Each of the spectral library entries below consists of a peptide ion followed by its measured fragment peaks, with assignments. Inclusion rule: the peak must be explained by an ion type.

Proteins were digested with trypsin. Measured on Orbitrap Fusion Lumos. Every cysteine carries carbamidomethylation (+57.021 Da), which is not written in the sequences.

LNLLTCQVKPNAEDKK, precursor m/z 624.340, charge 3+
	129.102: 100 = y1-H2O
	130.086: 29 = y1-NH3
	147.113: 68 = y1
	200.139: 24 = a2
	211.107: 20 = b2-NH3
	228.134: 89 = b2
	262.084: 13 = internal TC
	275.206: 30 = y2
	289.095: 13 = internal CQ
	341.217: 28 = b3
	390.144: 19 = internal TCQ
	527.209: 9 = internal PNAED
	655.300: 19 = internal PNAEDK
	783.397: 16 = y7-H2O
	801.409: 68 = y7
	929.502: 38 = y8
	1028.567: 19 = y9
	1139.612: 11 = y10-NH3
	1316.662: 24 = y11
	1417.710: 66 = y12
	1530.790: 40 = y13
	1643.873: 29 = y14
	1757.928: 14 = y15
Confidence in the match: 99%

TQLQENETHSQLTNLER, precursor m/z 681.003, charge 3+
	101.070: 7 = imm. Q
	110.071: 16 = imm. H
	175.119: 18 = y1
	202.118: 8 = a2
	212.102: 10 = b2-H2O
	230.113: 85 = b2
	239.113: 7 = internal TH
	242.150: 9 = internal QL
	304.163: 6 = y2
	343.197: 9 = b3
	531.291: 9 = y4
	632.335: 31 = y5
	721.361: 13 = y12++
	745.418: 31 = y6
	776.871: 9 = y13-H2O++
	849.900: 15 = y14++
	873.474: 26 = y7
	942.493: 11 = y8-H2O
	960.509: 79 = y8
	1079.563: 11 = y9-H2O
	1097.564: 61 = y9
	1198.614: 39 = y10
	1327.655: 8 = y11
	1553.722: 23 = y13-NH3
	1570.740: 34 = y13
	1681.777: 91 = y14-NH3
	1793.878: 21 = y15-H2O
	1811.880: 100 = y15
Confidence in the match: 99%